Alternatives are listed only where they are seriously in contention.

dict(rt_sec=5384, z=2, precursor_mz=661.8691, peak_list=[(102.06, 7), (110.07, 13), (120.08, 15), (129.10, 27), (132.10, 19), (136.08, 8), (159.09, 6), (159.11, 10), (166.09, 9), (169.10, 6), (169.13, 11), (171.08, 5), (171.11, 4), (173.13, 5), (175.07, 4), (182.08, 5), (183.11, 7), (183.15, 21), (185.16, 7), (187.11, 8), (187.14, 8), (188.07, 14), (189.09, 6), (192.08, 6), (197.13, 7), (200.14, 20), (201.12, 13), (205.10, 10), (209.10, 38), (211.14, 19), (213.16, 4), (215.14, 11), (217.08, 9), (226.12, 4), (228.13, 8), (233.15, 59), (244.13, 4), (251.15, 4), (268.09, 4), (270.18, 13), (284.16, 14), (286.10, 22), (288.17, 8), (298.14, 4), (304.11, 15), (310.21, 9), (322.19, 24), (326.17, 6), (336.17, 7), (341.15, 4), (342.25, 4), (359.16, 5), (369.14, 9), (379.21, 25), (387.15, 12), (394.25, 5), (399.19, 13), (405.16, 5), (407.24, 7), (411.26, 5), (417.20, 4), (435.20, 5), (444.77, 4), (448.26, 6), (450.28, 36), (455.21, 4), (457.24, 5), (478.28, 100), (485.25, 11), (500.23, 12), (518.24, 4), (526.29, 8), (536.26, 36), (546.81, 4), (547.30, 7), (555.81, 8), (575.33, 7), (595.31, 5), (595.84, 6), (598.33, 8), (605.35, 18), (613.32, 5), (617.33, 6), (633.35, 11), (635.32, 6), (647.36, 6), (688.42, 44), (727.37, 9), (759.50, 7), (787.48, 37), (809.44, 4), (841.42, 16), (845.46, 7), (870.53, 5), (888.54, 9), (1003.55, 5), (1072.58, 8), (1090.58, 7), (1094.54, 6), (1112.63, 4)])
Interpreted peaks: {"132.10": "y1 +L", "233.15": "y2 +T", "435.20": "y4 +DS", "536.26": "y5 +T", "635.32": "y6 +V", "845.46": "y8 +PI", "209.10": "b2 +AH", "322.19": "b3 +L", "379.21": "b4 +G", "478.28": "b5 +V", "575.33": "b6 +P", "288.17": "b6^2", "688.42": "b7 +I", "787.48": "b8 +V", "394.25": "b8^2", "888.54": "b9 +T", "444.77": "b9^2", "1003.55": "b10 +D", "1090.58": "b11 +S", "215.14": "y2-18", "417.20": "y4-18", "518.24": "y5-18", "1072.58": "b11-18", "450.28": "a5", "169.13": "int(VP-28)", "171.08": "int(ST-18)", "171.11": "int(LG)", "173.13": "int(VT-28)", "183.11": "int(VT-18)", "183.15": "int(PI-28)", "185.16": "int(IV-28)", "189.09": "int(ST)", "197.13": "int(VP)", "201.12": "int(VT)", "211.14": "int(PI)", "213.16": "int(IV)", "217.08": "int(TD)", "251.15": "int(HL)", "270.18": "int(LGV)", "286.10": "int(TDS-18)", "304.11": "int(TDS)", "310.21": "int(VPI)", "405.16": "int(TDST)", "407.24": "int(HLGV)", "411.26": "int(PIVT)", "526.29": "int(PIVTD)", "613.32": "int(PIVTDS)", "110.07": "immonium H"}
Possible sequences:
1. AHLGVPIVTDSTL | 99%
Molecular formula: C59H99N15O19; Calculated mass: 1321.7242 Da; Intensity explained: 63%; Protein's organism: Homo sapiens; Order taken from the database: A1-H2

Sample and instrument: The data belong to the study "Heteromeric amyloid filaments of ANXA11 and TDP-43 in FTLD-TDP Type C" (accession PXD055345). The sample under study is from Homo sapiens. Recorded for this sample: material: prefrontal cortex, sarkosyl-insoluble filament extract; clinical group: FTLD-TDP type C; extract: sarkosyl-insoluble, chymotrypsin digest; fraction: 3. Digestion of the proteins employed chymotrypsin. Spectra from Q Exactive Plus, fragmentation method HCD.